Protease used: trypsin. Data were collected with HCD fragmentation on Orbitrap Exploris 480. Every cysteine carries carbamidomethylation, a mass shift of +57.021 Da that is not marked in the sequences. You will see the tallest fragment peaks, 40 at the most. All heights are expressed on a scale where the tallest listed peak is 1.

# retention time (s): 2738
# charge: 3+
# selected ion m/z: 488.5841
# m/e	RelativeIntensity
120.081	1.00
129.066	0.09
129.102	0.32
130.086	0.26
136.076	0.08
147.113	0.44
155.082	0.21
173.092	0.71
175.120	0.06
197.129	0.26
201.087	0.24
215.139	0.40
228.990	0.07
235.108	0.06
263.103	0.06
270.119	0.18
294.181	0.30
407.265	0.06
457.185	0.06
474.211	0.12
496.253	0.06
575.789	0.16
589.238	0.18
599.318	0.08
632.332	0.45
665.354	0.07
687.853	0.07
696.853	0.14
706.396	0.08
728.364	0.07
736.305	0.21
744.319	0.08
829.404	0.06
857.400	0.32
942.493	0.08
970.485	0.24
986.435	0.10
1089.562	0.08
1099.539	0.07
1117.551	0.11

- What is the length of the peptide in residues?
  Its length is 12 residues.

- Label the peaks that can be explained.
  147.113 is y(1)+, 294.181 is y(2)+, 407.265 is y(3)+, 665.354 is y(5)+, 575.789 is y(9)++, 632.332 is y(10)++, 696.853 is y(11)++, 201.087 is b(2)+, 129.102 is y(1)-H2O+, 130.086 is y(1)-NH3+, 687.853 is y(11)-H2O++, 173.092 is a(2)+, 120.081 is imm F

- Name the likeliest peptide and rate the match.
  {"AEIDRVDEELFK": "99%"}

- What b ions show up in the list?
  b2.

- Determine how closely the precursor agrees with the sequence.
  The theoretical value, m/z 488.5841, yields a relative error of +0.1 ppm.

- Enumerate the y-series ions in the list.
  y1, y2, y3, y5, y9, y10 and y11.